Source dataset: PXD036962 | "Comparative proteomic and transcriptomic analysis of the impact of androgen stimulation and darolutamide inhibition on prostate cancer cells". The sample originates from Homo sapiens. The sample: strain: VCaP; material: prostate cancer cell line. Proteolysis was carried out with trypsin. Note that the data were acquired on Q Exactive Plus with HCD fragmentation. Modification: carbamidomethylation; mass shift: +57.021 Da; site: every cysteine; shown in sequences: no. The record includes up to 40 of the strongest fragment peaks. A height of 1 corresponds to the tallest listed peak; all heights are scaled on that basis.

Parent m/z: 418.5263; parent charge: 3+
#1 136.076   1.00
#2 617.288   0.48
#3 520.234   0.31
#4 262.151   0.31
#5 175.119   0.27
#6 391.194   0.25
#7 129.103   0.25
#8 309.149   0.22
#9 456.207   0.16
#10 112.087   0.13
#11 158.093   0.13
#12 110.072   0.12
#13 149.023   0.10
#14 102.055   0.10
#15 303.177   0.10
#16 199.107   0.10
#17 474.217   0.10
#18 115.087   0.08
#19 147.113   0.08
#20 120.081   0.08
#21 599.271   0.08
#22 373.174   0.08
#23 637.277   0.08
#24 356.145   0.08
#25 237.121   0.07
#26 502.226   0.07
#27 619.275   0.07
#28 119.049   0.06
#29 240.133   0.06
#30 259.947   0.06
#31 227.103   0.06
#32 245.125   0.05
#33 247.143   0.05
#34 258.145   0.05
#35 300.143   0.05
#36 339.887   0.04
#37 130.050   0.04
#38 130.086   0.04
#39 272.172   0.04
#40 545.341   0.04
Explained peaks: 175.119 [y1] | 262.151 [y2] | 391.194 [y3] | 520.234 [y4] | 617.288 [y5] | 309.149 [y5++] | 258.145 [b2] | 373.174 [b3] | 474.217 [b4] | 637.277 [b5] | 158.093 [y1-NH3] | 245.125 [y2-NH3] | 502.226 [y4-H2O] | 599.271 [y5-H2O] | 300.143 [y5-H2O++] | 240.133 [b2-H2O] | 356.145 [b3-NH3] | 456.207 [b4-H2O] | 619.275 [b5-H2O] | 199.107 [int PE-CO] | 227.103 [int PE] | 102.055 [imm(E)] | 112.087 [imm(R-NH3)] | 136.076 [imm(Y)]
Top candidate: KEDTYPEESR (prob. 99%)
PTMs: none
Calculated mass: 1252.5572 Da
Precursor error: -0.1 ppm
Intensity explained: 77%
Backbone bonds with an ion: 8 of 9
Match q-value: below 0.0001
Protein: Zinc finger CCCH domain-containing protein 13 (ZC3H13, Q5T200)
Position in protein: 518-527
Taxon: Homo sapiens
Measured neutral mass: 1252.557 Da
Order taken from the database: K1-E2